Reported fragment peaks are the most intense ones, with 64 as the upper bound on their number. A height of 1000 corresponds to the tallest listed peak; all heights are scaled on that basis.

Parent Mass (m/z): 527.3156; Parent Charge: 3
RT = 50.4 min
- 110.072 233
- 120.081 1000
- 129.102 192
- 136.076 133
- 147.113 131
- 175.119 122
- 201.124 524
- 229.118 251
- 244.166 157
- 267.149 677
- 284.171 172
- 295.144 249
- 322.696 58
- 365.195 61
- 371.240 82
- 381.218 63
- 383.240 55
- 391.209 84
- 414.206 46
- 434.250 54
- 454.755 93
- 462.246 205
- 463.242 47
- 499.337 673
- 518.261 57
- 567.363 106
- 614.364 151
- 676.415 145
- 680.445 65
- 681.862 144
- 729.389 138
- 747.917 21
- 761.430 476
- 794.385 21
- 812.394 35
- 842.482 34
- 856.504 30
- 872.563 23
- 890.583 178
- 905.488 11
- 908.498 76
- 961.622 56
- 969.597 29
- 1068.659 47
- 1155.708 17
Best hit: VEPVGHAPLLALVHK
Assignment confidence: 99%
Mods: none | Chemical formula: C74H122N20O18 | Calculated monoisotopic mass: 1578.9246 Da | Mass error: +0.2 ppm | Cleavages seen: 9 of 14 | Protein match: E3 ubiquitin-protein ligase TRIP12 (Trip12, G5E870) | Protein's organism: Mus musculus | Measured neutral mass: 1578.925 Da | Stretches of unproven order: V1-E2, P3-V4, G5-H6, P8-L9, A11-L12
Assigned peaks: 147.113 [y1+], 284.171 [y2+], 383.240 [y3+], 567.363 [y5+], 680.445 [y6+], 890.583 [y8+], 961.622 [y9+], 1155.708 [y11+], 676.415 [y13++], 229.118 [b2+], 129.102 [y1-H2O+], 267.149 [y2-NH3+], 201.124 [a2+], 365.195 [int. VGHA], 391.209 [int. PVGH], 462.246 [int. PVGHA], 110.072 [immonium H]
Likely also present: FFFDPVRK, 2+, precursor 528.29. Ions: 295.144 [b2+], 499.337 [y4+], 614.364 [y5+], 761.430 [y6+], 908.498 [y7+]

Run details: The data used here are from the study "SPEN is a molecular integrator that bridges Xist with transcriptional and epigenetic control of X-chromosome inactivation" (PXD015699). The sample is from Mus musculus. The proteins were cleaved with trypsin. Spectra from Q Exactive HF-X, fragmentation method HCD.